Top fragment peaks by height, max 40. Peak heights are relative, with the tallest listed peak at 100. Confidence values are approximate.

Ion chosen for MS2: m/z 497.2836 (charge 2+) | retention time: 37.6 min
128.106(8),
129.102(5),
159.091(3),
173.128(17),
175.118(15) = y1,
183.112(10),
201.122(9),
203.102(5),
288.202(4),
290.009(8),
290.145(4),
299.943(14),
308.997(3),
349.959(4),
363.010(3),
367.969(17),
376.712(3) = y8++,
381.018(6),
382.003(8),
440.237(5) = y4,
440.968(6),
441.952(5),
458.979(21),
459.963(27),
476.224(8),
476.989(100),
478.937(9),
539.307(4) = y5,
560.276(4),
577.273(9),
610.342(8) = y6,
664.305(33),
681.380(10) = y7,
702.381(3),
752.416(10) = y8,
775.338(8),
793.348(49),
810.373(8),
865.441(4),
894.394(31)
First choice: AGIAAAVHAGR [90%]
Modified residues: none; Elemental formula: C42H72N16O12; Mass error: +1.1 ppm; Bonds covered: 6 of 10; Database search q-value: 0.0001; Protein: Purine nucleoside phosphorylase Rv2149c (Rv2149c, P9WKD5); Residues: 124-134; Species: Mycobacterium tuberculosis; Precursor neutral mass: 992.553 Da
Another precursor seems to contribute: VTESTWDR, charge 2, m/z 497.24; its peaks: 201.122 [b2] | 290.145 [y2] | 476.224 [y3] | 577.273 [y4] | 664.305 [y5] | 793.348 [y6] | 894.394 [y7]

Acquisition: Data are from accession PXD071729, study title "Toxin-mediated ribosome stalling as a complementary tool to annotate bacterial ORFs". organism=Mycobacterium tuberculosis H37Rv. Digested with trypsin. Instrument used: Orbitrap Eclipse.